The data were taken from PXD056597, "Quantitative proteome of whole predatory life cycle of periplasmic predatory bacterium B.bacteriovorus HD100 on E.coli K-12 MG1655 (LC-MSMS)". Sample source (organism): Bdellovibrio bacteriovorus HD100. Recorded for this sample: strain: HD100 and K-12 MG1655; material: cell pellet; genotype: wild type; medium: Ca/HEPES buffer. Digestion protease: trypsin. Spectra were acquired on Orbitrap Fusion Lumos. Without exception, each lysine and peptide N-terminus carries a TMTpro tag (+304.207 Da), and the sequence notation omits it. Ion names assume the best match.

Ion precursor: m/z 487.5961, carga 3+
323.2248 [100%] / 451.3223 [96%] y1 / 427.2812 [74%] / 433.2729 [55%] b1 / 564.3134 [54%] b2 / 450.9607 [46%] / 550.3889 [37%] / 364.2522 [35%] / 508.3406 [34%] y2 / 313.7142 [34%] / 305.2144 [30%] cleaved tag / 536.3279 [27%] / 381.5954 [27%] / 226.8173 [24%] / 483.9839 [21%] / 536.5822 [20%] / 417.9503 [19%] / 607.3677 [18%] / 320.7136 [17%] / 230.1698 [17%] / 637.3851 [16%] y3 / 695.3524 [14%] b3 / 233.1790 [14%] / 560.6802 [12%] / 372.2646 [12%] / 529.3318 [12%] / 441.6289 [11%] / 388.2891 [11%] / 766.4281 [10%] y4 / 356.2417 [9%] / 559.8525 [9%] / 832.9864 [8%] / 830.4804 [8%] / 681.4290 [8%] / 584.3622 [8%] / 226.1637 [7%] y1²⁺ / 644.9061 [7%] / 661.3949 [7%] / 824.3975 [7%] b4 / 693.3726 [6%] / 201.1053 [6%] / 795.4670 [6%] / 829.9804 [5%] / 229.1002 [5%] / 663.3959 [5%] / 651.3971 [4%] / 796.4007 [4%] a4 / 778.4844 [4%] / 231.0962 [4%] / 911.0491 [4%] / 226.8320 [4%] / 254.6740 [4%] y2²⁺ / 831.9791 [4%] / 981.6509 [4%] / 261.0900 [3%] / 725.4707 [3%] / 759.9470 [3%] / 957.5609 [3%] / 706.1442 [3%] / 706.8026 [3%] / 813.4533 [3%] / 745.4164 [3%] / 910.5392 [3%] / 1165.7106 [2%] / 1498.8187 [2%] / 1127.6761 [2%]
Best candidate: QMMEEGK, almost certain
Elemental formula: C49[13C]14H107N11[15N]4O19S2
Precursor error: +0.3 ppm
Intensity explained: 31%
Bond coverage: 6 of 6
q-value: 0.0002
Taxon: Bdellovibrio bacteriovorus
Precursor neutral mass: 1459.766 Da